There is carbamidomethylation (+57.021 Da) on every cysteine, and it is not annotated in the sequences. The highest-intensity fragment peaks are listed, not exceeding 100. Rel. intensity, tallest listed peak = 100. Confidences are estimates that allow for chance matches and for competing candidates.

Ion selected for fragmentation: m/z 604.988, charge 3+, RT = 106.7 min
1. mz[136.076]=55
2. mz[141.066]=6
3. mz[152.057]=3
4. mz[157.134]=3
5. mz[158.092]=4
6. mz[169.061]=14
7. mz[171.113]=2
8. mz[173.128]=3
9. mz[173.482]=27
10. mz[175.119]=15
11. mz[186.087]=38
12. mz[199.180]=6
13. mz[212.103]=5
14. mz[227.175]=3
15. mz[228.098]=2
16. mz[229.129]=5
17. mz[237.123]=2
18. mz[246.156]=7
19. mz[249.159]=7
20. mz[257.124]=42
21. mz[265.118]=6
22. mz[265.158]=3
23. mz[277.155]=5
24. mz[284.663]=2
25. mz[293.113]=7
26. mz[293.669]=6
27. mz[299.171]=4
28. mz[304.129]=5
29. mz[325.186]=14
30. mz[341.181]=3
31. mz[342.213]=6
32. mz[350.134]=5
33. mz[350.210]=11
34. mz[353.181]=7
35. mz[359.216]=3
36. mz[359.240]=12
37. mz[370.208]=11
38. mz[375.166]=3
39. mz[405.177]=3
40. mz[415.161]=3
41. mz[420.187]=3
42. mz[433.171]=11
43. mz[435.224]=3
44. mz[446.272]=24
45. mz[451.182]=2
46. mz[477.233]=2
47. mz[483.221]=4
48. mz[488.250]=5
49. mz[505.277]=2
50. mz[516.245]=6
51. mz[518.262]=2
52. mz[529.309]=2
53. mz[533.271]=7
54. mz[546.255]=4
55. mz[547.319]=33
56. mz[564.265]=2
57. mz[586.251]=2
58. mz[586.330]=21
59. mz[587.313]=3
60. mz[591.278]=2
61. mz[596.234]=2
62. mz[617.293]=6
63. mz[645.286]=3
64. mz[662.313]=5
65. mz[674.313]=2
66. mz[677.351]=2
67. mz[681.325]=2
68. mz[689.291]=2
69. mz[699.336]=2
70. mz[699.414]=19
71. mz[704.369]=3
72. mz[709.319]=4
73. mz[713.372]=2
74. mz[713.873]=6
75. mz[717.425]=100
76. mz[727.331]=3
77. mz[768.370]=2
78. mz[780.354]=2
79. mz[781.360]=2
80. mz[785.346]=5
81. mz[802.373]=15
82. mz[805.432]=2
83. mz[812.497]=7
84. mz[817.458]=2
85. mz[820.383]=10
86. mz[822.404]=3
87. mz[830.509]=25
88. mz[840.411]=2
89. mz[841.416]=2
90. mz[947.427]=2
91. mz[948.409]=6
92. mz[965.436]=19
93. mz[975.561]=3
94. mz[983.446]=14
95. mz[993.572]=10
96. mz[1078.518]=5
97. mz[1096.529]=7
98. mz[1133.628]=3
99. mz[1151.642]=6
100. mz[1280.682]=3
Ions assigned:
175.119,y_1
246.156,y_2
359.240,y_3
446.272,y_4
547.319,y_5
717.425,y_7
359.216,y_7++
830.509,y_8
993.572,y_9
1151.642,y_11
1280.682,y_12
186.087,b_2
257.124,b_3
370.208,b_4
533.271,b_5
662.313,b_6
820.383,b_8
983.446,b_9
1096.529,b_10
342.213,y_3-NH3
529.309,y_5-H2O
265.158,y_5-H2O++
586.330,y_6-H2O
587.313,y_6-NH3
293.669,y_6-H2O++
699.414,y_7-H2O
350.210,y_7-H2O++
812.497,y_8-H2O
975.561,y_9-H2O
1133.628,y_11-H2O
713.372,y_13-H2O++
805.432,y_15-H2O++
169.061,b_2-NH3
353.181,b_4-NH3
516.245,b_5-NH3
645.286,b_6-NH3
802.373,b_8-H2O
965.436,b_9-H2O
1078.518,b_10-H2O
158.092,a_2
229.129,a_3
505.277,a_5
171.113,LG internal
199.180,LL-CO internal
227.175,LL internal
237.123,TY-CO internal
249.159,LY-CO internal
265.118,TY internal
277.155,LY internal
293.113,YE internal
299.171,NAL internal
350.134,YEG internal
435.224,GTYL internal
451.182,YEGT internal
477.233,ALYE internal
136.076,imm(Y)
Proposed peptide: ANALYEGTYLLGTSIAR (almost certain, 99%)
PTMs: none
Species: Chlamydomonas reinhardtii
Order taken from the database: A1-N2, G7-T8, L11-G12

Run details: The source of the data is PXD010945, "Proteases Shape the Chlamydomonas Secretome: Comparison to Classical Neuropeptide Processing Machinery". Organism: Chlamydomonas reinhardtii. Soluble mating secretome separated by SDS-PAGE, gel slices in-gel digested with trypsin; nanoUPLC C18 reversed-phase, 3-35% acetonitrile gradient, Orbitrap Fusion DDA; Mascot search. Experimental condition: material: soluble secretome of mating gametes; extract: SDS-PAGE gel slice, tryptic digest. enzyme=trypsin. Spectra were recorded on Orbitrap Fusion using HCD fragmentation.